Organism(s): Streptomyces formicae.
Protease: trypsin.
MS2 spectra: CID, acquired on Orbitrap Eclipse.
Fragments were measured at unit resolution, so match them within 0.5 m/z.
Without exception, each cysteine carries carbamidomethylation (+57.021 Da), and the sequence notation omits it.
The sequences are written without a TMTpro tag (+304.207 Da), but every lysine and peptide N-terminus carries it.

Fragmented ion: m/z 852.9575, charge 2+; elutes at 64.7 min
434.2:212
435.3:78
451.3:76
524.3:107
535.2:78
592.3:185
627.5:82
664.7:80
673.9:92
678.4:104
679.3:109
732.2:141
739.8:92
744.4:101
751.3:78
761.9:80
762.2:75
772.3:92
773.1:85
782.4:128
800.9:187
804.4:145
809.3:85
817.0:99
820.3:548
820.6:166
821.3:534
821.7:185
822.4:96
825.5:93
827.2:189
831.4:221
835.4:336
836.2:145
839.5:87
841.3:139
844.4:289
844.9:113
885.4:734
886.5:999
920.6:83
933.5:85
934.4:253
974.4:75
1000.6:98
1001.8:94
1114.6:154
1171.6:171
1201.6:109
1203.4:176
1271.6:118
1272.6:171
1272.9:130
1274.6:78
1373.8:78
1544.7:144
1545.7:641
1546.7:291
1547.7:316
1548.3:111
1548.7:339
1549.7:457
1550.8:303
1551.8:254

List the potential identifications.
ETGIDLPNEVTGR (prob. 99%)

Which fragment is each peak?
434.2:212 b1+
435.3:78 b1+ M+1
451.3:76 unassigned
524.3:107 unassigned
535.2:78 b2+
592.3:185 b3+
627.5:82 unassigned
664.7:80 unassigned
673.9:92 unassigned
678.4:104 unassigned
679.3:109 unassigned
732.2:141 unassigned
739.8:92 unassigned
744.4:101 unassigned
751.3:78 unassigned
761.9:80 unassigned
762.2:75 unassigned
772.3:92 y7+
773.1:85 unassigned
782.4:128 unassigned
800.9:187 unassigned
804.4:145 unassigned
809.3:85 unassigned
817.0:99 unassigned
820.3:548 b5+
820.6:166 unassigned
821.3:534 unassigned
821.7:185 unassigned
822.4:96 unassigned
825.5:93 unassigned
827.2:189 unassigned
831.4:221 unassigned
835.4:336 unassigned
836.2:145 unassigned
839.5:87 unassigned
841.3:139 unassigned
844.4:289 unassigned
844.9:113 unassigned
885.4:734 y8+
886.5:999 unassigned
920.6:83 unassigned
933.5:85 b6+
934.4:253 unassigned
974.4:75 unassigned
1000.6:98 y9+
1001.8:94 unassigned
1114.6:154 unassigned
1171.6:171 unassigned
1201.6:109 unassigned
1203.4:176 unassigned
1271.6:118 y12+
1272.6:171 unassigned
1272.9:130 unassigned
1274.6:78 unassigned
1373.8:78 unassigned
1544.7:144 unassigned
1545.7:641 unassigned
1546.7:291 unassigned
1547.7:316 unassigned
1548.3:111 unassigned
1548.7:339 unassigned
1549.7:457 unassigned
1550.8:303 unassigned
1551.8:254 unassigned

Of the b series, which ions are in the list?
b1, b2, b3, b5 and b6.

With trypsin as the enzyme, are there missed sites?
Zero missed sites.

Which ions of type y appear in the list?
y7, y8, y9 and y12.

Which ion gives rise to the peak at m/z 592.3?
m/z 592.3 = b3+; the first 3 residues (ETG), charge 1+.